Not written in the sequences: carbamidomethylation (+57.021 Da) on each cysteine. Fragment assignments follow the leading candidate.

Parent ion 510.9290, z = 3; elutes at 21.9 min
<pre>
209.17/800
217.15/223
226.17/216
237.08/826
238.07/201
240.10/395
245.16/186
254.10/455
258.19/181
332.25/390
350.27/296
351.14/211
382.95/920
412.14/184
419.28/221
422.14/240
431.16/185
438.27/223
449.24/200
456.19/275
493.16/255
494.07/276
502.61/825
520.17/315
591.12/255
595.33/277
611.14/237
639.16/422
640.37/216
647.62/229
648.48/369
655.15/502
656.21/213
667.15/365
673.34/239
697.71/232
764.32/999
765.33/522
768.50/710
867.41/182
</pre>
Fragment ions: {"y7": 764.32, "y7^2": 382.95, "b2": 237.08, "a2": 209.17, "y7 13C": 765.33, "b5": 639.16, "y6": 667.15, "y5": 520.17, "b3": 350.27, "y10^2": 591.12, "y12^2": 697.71, "y11^2": 647.62, "y4": 449.24, "y4-H2O": 431.16}
Plausible peptides: {"HVLCEKPFASNTK": "very strong, 99%"}
Formula: C67H107N19O20S | Monoisotopic mass: 1529.7660 Da | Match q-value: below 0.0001 | Organism: Bacillus subtilis

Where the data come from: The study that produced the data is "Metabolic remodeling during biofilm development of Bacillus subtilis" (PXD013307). This sample is of Bacillus subtilis subsp. subtilis NCIB 3610 = ATCC 6051 = DSM 10 origin. Conditions of this sample: strain: NCIB 3610; material: pellicle biofilm cells; time: 32 h. Digestion was done with trypsin. Dissociation method: HCD. Expect fragment mass errors of up to 0.5 m/z.